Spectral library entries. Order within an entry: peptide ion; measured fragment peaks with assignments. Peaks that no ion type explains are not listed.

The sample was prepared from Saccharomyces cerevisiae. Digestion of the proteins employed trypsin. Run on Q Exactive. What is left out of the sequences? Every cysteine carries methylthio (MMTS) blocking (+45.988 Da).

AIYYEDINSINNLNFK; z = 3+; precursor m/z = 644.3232
<peaks>
136.075:1.00 [Y immonium]
147.113:0.45 [y1]
157.133:0.61 [a2]
185.128:0.33 [b2]
294.181:0.09 [y2]
348.193:0.06 [b3]
408.139:0.08 [int(YED)]
408.225:0.18 [y3]
521.308:0.07 [y4]
571.201:0.22 [int(YYED)]
635.350:0.09 [y5]
749.393:0.60 [y6]
755.324:0.07 [b6]
862.472:0.09 [y7]
949.507:0.19 [y8]
1063.559:0.09 [y9]
</peaks>
Confidence: 0.99

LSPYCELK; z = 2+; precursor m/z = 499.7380
<peaks>
70.066:0.20 [P immonium]
84.045:0.02 [E-18 immonium]
84.081:0.04 [K-17 immonium]
86.097:1.00 [L/I immonium]
129.102:0.07 [y1-18]
130.086:0.04 [y1-17]
136.075:0.05 [Y immonium]
147.112:0.09 [y1]
173.128:0.10 [a2]
201.123:0.06 [b2]
233.127:0.05 [int(PY-28)]
260.196:0.05 [y2]
261.122:0.03 [int(PY)]
399.680:0.09 [y6^2+]
538.231:0.05 [y4]
539.161:0.05 [int(PYCE)]
701.298:0.08 [y5]
798.347:0.06 [y6]
</peaks>
Confidence: 0.99

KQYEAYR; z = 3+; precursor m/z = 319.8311
<peaks>
84.045:0.55 [E-18 immonium]
84.081:0.49 [K-17 immonium]
101.071:0.06 [Q immonium]
101.107:0.03 [a1]
102.055:0.36 [E immonium]
120.080:0.37 [b2-18^2+]
136.075:1.00 [Y immonium]
158.092:0.11 [y1-17]
175.118:0.70 [y1]
239.149:0.13 [b2-18]
240.132:0.11 [b2-17]
257.160:0.09 [b2]
338.180:0.47 [y2]
402.207:0.06 [b3-18]
403.196:0.10 [b3-17]
409.218:0.43 [y3]
420.223:0.15 [b3]
520.249:0.34 [y4-18]
538.260:0.42 [y4]
</peaks>
Confidence: 0.99

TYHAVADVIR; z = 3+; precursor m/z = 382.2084
<peaks>
86.097:1.00 [L/I immonium]
88.040:0.04 [D immonium]
110.072:0.21 [H immonium]
136.075:0.68 [Y immonium]
143.117:0.06 [int(AV-28)]
158.092:0.05 [y1-17]
171.113:0.05 [int(AV)]
175.118:0.37 [y1]
209.102:0.07 [int(HA)]
271.176:0.04 [y2-17]
288.203:0.42 [y2]
301.128:0.14 [int(YH)]
372.167:0.06 [int(YHA)]
387.270:0.33 [y3]
402.175:0.23 [b3]
455.205:0.05 [b4-18]
473.215:0.19 [b4]
502.296:0.40 [y4]
572.280:0.05 [b5]
573.337:0.23 [y5]
743.447:0.13 [y7]
</peaks>
Confidence: 0.99